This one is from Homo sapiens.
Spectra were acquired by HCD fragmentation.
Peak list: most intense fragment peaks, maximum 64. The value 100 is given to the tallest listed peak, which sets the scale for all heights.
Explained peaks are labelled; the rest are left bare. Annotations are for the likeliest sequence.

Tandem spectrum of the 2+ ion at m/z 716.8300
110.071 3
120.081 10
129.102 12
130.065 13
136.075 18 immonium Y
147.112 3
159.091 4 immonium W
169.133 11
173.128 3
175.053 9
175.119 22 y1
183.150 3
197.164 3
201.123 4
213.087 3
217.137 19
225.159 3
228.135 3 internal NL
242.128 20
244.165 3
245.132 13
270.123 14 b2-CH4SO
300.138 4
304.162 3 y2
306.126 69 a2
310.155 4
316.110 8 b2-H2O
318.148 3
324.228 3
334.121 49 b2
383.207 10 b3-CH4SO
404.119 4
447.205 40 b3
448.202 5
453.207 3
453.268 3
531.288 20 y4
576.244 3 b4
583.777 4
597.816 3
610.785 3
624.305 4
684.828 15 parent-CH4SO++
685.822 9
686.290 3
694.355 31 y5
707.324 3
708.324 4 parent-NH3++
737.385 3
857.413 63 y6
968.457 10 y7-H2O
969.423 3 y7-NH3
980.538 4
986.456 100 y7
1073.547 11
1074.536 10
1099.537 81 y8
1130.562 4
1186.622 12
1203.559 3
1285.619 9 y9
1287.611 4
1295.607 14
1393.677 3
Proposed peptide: M[Oxidation]WLEYYNLER [secure]
Mods: oxidation on M1
Elemental formula: C66H93N15O19S
Precursor error: -2.7 ppm
Matched intensity: 69%